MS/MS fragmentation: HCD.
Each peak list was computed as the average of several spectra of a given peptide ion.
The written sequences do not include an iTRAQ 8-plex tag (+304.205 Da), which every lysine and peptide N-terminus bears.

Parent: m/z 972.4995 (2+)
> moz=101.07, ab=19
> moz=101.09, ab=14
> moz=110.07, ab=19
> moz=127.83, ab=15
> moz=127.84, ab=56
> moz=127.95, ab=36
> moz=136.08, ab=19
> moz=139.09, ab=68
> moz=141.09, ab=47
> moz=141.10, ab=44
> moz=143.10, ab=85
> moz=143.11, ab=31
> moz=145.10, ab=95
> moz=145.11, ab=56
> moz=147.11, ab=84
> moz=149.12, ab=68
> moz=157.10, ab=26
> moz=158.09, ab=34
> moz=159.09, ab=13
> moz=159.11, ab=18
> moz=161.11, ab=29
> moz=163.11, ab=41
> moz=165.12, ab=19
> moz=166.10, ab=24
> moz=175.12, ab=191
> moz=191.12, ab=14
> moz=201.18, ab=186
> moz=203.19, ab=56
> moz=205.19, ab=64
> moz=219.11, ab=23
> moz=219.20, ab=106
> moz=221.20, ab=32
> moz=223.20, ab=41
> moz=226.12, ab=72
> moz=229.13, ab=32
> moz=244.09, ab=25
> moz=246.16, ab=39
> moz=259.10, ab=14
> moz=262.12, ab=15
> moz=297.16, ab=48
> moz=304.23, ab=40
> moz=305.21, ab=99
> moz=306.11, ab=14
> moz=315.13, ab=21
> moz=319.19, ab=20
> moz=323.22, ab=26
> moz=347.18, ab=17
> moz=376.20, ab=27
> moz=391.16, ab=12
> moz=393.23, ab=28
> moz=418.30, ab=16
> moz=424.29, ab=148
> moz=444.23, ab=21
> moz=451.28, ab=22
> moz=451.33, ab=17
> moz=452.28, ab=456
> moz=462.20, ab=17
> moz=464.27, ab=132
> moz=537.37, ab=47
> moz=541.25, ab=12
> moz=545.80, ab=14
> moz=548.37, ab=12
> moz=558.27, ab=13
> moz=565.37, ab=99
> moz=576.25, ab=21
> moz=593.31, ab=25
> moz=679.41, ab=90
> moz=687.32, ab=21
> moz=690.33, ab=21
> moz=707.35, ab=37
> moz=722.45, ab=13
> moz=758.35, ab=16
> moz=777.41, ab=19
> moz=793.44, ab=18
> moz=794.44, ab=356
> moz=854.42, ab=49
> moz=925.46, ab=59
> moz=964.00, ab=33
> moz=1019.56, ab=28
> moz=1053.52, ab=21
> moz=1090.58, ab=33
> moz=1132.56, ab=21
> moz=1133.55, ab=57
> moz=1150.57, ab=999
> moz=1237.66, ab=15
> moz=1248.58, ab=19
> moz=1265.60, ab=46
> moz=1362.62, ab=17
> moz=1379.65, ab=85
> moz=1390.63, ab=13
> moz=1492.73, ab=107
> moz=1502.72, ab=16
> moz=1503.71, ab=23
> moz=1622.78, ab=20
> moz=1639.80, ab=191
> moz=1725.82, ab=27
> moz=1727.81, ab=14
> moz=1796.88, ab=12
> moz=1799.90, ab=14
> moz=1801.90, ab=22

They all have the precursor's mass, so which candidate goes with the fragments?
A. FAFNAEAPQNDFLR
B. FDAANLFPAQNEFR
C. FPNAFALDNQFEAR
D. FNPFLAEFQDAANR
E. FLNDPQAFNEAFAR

Option E.

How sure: 99%
Ions assigned:
ion	m/z
imm. Q	101.07
y1-17	158.09
y1	175.12
internal-AF-28	191.12
internal-AF	219.11
internal-PQ	226.12
y2-17	229.13
internal-NE	244.09
y2	246.16
internal-FN	262.12
internal-PQA	297.16
cleaved tag	305.21
internal-NEA	315.13
y3-17	376.20
internal-FNE	391.16
y3	393.23
a1	424.29
internal-PQAF	444.23
b1	452.28
internal-AFNE	462.20
y4	464.27
a2	537.37
internal-PQAFN	558.27
b2	565.37
y5	593.31
b3	679.41
internal-PQAFNE	687.32
y12(2+)	690.33
y6	707.35
b4-17	777.41
b4	794.44
y7	854.42
y8	925.46
precursor-17(2+)	964.00
b6	1019.56
y9	1053.52
b7	1090.58
y10-18	1132.56
y10-17	1133.55
y10	1150.57
b8	1237.66
y11-17	1248.58
y11	1265.60
y12-17	1362.62
y12	1379.65
y13	1492.73